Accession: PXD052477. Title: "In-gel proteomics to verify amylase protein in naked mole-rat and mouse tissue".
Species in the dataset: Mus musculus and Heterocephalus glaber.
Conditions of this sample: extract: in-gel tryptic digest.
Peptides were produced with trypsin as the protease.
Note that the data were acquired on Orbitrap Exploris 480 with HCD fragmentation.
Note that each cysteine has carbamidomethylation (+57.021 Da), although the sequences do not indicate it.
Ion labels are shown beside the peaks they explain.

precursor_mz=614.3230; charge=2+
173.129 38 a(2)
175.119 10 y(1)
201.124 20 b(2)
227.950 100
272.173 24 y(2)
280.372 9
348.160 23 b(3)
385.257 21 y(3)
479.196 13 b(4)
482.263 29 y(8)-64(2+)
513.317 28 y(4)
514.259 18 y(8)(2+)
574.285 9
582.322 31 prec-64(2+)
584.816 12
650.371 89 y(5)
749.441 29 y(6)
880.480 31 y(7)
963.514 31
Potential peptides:
#1 SLM[Oxidation]MVHQLPR | 0.99
Modified residues: oxidation on M3; Share of listed intensity explained: 72%; Backbone bonds with an ion: 8 of 9; Observed mass: 1226.631 Da